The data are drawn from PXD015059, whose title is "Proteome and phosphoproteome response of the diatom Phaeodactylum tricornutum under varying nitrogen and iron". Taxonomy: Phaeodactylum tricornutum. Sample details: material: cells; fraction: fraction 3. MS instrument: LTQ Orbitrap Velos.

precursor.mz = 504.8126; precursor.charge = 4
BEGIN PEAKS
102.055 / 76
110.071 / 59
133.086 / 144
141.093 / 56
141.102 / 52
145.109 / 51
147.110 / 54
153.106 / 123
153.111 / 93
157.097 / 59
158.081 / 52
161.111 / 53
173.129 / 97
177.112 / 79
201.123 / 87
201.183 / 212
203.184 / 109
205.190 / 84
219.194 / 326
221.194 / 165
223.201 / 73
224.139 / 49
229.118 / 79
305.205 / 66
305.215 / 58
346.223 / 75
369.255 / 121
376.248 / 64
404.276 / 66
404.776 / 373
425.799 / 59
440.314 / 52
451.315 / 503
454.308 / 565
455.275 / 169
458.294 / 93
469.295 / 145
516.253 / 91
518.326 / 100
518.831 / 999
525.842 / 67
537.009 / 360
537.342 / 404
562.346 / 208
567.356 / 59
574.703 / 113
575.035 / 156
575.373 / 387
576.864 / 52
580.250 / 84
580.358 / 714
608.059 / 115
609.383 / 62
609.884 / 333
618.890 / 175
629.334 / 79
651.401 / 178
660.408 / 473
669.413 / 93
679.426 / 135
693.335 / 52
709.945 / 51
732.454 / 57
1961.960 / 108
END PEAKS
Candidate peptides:
#1 (+304.21)-AK(+304.21)VELSTVEK(+304.21) 0.99
Mods: an iTRAQ 8-plex tag on the N-terminus, an iTRAQ 8-plex tag on K2 and an iTRAQ 8-plex tag on K10
Molecular formula: C69[13C]21H158N21[15N]3O26
Intensity explained: 53%
Cleavages seen: 9 of 9
Order not shown by the fragments: none
Fragment ions:
* 451.315 = y1
* 580.358 = y2
* 679.426 = y3
* 376.248 = b1
* 404.776 = b2²⁺
* 454.308 = b3²⁺
* 518.831 = b4²⁺
* 575.373 = b5²⁺
* 618.890 = b6²⁺
* 669.413 = b7²⁺
* 562.346 = y2-H2O
* 609.884 = b6-H2O²⁺
* 660.408 = b7-H2O²⁺
* 709.945 = b8-H2O²⁺
* 173.129 = int. LS-CO
* 201.123 = int. LS
* 229.118 = int. VE
* 102.055 = imm. E
* 305.215 = whole tag